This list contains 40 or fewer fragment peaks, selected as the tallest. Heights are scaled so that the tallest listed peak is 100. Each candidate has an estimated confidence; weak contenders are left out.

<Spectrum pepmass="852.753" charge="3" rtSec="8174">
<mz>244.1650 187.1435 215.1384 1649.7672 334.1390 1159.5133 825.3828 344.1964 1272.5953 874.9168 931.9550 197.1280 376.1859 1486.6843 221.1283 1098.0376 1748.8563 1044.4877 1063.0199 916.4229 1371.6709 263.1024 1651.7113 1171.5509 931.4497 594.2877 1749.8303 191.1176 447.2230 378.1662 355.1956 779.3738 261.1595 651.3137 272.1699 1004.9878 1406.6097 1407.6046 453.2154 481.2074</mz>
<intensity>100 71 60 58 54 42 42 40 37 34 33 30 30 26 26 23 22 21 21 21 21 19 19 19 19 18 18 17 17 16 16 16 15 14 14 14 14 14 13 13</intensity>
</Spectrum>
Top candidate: ITFADFLVYDVLDQHQMFEPK (prob. 0.99)
Modified residues: none
Formula: C120H174N26O34S
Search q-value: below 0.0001
Precursor neutral mass: 2555.237 Da
Stretches of unproven order: I1-T2, A4-D5, M17-E19, P20-K21
Fragment matches: 244.1650 y2; 651.3137 y5; 779.3738 y6; 916.4229 y7; 1044.4877 y8; 1159.5133 y9; 1272.5953 y10; 1371.6709 y11; 1486.6843 y12; 1649.7672 y13; 825.3828 y13++; 874.9168 y14++; 931.4497 y15++; 1004.9878 y16++; 1098.0376 y18++; 1171.5509 y19++; 215.1384 b2; 355.1956 y3-H2O; 197.1280 b2-H2O; 344.1964 b3-H2O; 187.1435 a2; 261.1595 internal-FL; 263.1024 internal-DF; 334.1390 internal-FAD; 376.1859 internal-DFL; 378.1662 internal-VYD; 447.2230 internal-ADFL; 481.2074 internal-FADF; 931.9550 y15++ 13C

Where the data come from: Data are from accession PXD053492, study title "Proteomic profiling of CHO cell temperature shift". In terms of species, the sample is from Cricetulus griseus. Sample details: strain: CHO-K1 (monoclonal antibody producing); material: cells; medium: SFM-II; treatment: 37 °C (no shift). The protein sample was treated with trypsin for digestion. Spectra from Orbitrap Eclipse, fragmentation method HCD.